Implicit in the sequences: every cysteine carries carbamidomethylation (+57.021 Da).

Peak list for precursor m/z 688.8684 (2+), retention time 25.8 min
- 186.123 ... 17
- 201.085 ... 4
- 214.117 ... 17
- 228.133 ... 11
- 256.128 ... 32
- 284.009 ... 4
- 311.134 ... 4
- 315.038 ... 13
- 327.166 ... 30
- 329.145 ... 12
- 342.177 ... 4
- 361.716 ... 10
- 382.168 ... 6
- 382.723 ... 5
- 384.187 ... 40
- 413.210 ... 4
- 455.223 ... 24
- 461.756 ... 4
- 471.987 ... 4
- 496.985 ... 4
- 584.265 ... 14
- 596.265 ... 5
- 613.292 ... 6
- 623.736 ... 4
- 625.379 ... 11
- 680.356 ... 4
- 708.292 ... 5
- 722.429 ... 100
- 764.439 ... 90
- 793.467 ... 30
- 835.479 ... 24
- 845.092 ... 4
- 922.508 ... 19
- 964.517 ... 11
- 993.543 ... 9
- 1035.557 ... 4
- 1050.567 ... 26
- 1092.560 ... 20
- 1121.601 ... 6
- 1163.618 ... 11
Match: [+42.0106]-NVAGAEAPPPQKR (prob. 0.99)
Modifications: acetylation on the N-terminus
Theoretical neutral mass: 1375.7208 Da
Precursor mass error: +1.0 ppm
Bond coverage: 7 of 12
Protein: tRNA (guanine-N(7)-)-methyltransferase (METTL1, Q9UBP6)
Protein positions: 7-19
Taxon: Homo sapiens
Precursor neutral mass: 1375.722 Da
Order taken from the database: N1-V2, P9-R13
Interpreted peaks: y6 = 722.429, b4 = 384.187, b2 = 256.128, y7 = 793.467, b3 = 327.166, y10 = 1050.567, b5 = 455.223, y8 = 922.508, b6 = 584.265, internal AGAE = 329.145, a2 = 228.133, y5 = 625.379, y6^2 = 361.716, y9 = 993.543, y11 = 1121.601, y8^2 = 461.756, p-17^2 = 680.356, internal AE = 201.085

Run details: Biological source: Homo sapiens. Proteins were digested with trypsin. Fragmentation | HCD.